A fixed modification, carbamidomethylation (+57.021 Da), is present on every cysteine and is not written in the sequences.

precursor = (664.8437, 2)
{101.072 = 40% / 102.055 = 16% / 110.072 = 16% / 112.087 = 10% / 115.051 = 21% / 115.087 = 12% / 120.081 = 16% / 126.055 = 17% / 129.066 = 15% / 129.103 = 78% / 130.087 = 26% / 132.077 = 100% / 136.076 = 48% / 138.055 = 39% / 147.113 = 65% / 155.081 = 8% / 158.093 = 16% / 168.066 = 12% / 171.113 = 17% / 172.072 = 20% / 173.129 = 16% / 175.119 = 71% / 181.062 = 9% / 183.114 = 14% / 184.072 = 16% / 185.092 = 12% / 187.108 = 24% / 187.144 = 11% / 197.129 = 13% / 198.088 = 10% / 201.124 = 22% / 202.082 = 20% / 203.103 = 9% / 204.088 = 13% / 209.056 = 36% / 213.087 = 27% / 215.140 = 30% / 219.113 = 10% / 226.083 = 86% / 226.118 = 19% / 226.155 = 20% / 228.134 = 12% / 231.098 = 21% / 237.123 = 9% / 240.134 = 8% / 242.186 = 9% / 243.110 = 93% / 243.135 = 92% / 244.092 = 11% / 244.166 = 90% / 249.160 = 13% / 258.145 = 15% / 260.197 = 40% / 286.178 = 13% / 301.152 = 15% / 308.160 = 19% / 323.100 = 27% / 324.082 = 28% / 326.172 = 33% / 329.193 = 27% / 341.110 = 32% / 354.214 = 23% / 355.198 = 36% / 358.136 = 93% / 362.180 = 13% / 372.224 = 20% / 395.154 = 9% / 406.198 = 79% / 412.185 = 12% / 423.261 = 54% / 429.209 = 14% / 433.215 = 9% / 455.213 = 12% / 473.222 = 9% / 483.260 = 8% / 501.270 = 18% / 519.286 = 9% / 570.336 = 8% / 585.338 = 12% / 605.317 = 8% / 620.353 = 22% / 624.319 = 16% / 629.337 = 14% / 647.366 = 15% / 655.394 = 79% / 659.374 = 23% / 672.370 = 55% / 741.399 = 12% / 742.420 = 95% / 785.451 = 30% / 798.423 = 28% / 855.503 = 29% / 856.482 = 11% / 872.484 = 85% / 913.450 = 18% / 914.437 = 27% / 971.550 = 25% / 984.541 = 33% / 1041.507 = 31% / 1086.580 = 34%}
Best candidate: NQDVSISNVQPK - 0.99
Modified residues: none | Bonds covered: 9 of 11 | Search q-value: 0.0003 | Organism: Homo sapiens | Measured neutral mass: 1327.673 Da | Order not shown by the fragments: N1-Q2, N8-V9
Annotated peaks: 147.113 y1; 244.166 y2; 372.224 y3; 585.338 y5; 672.370 y6; 785.451 y7; 872.484 y8; 971.550 y9; 1086.580 y10; 243.110 b2; 358.136 b3; 129.103 y1-H2O; 130.087 y1-NH3; 226.155 y2-H2O; 354.214 y3-H2O; 355.198 y3-NH3; 226.083 b2-NH3; 341.110 b3-NH3; 301.152 int(SNV); 429.209 int(SNVQ); 101.072 imm(Q)

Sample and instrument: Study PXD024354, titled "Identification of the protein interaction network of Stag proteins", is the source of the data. Sample species: Homo sapiens. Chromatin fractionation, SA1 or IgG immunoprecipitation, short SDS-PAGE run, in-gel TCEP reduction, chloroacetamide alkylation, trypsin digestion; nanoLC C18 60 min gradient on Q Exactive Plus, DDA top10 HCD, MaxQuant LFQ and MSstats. The sample: strain: HCT116 RAD21-mAID-mClover OsTIR1; material: chromatin-bound protein immunoprecipitate. Proteolytic enzyme: trypsin. The software merged each recognised isotope cluster into one peak at charge 1.